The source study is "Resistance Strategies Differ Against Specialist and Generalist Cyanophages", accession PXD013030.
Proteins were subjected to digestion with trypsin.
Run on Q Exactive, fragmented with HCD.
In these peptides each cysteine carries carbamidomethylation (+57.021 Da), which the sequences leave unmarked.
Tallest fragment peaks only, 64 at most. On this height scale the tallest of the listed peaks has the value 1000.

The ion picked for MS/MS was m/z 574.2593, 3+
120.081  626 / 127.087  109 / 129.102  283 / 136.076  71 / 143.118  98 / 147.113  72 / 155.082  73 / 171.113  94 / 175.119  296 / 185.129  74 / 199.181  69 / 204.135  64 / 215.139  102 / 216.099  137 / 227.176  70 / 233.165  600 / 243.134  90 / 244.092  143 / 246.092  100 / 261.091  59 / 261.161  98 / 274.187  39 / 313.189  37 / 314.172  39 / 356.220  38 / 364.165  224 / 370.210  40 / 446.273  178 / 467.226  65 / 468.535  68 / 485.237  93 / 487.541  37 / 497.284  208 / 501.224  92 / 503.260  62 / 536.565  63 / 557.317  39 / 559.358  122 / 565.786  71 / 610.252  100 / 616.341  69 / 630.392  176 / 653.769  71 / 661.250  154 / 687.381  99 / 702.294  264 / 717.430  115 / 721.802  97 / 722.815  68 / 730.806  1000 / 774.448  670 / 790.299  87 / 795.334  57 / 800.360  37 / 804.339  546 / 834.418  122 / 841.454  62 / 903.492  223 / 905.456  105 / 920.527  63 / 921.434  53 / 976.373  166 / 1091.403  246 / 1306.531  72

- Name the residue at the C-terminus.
  Lysine (K)

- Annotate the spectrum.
  147.113 y1 +K, 204.135 y2 +G, 364.165 y3 +C, 501.224 y4 +H, 661.250 y5 +C, 790.299 y6 +E, 976.373 y7 +W, 1091.403 y8 +D, 610.252 y9^2 +K, 1306.531 y10 +S, 653.769 y10^2, 702.294 y11^2 +P, 468.535 y11^3, 730.806 y12^2 +G, 487.541 y12^3, 804.339 y13^2 +F, 536.565 y13^3, 261.161 b2 +IF, 129.102 y1-H2O, 721.802 y12-H2O^2, 795.334 y13-H2O^2, 233.165 a2, 127.087 int(GP-CO), 155.082 int(GP), 313.189 int(PSK), 370.210 int(GPSK), 120.081 Imm-F

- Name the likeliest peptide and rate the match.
  IFGPSKDWECHCGK
P(correct): 99%